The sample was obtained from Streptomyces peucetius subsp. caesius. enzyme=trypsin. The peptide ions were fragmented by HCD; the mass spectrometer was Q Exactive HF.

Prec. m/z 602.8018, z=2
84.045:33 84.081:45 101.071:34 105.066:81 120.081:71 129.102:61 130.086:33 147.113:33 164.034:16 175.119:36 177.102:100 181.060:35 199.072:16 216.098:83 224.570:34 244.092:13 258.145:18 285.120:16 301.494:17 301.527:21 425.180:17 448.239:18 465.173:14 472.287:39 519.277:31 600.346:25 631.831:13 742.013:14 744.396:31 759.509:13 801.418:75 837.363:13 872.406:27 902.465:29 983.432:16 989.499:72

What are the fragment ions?
y1 = 175.12, y4 = 472.29, y6 = 600.35, y8 = 744.40, y9 = 801.42, y10 = 902.47, y11 = 989.50, b2 = 216.10, b2-NH3 = 199.07, b3-H2O = 285.12, immonium Q-NH3 = 84.05, immonium Q = 101.07

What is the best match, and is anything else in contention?
SQSTGGSGAPTVR
Conf.: almost certain

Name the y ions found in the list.
y1, y4, y6, y8, y9, y10 and y11.